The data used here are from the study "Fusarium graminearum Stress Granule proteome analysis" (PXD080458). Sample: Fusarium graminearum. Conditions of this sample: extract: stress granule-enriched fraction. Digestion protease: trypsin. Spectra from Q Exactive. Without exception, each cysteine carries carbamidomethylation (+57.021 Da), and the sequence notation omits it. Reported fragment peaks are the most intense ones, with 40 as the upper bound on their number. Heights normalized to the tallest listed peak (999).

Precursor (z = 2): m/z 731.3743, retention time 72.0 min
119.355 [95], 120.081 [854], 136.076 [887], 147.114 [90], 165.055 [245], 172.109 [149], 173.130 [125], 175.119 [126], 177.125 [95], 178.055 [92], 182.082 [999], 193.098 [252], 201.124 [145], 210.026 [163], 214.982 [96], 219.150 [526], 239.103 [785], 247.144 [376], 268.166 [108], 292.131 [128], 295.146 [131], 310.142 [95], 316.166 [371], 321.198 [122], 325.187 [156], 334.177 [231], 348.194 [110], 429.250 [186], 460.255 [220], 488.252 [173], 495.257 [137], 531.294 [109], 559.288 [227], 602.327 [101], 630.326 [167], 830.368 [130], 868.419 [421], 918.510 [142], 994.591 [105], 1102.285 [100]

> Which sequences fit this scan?
1. FVSLFPGLGYAAGY (near certain)

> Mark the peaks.
ion	m/z
y1	182.082
y2	239.103
y3	310.142
y9	868.419
b2	247.144
b3	334.177
b9	918.510
y3-H2O	292.131
b3-H2O	316.166
b4-H2O	429.250
a2	219.150
int. SL-CO	173.130
int. SL	201.124
int. PGL	268.166
int. PGLG	325.187
int. SLF	348.194
int. PGLGY	488.252
int. PGLGYA	559.288
Imm-F	120.081
Imm-Y	136.076

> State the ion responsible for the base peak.
The peak at m/z 182.082 is y1: the last residue (Y), charge 1+.

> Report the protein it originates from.
Mitochondrial GTP/GDP carrier protein 1 (FUG_LOCUS541981, A0A2H3HHN7, Gibberella zeae), residues 70 to 83.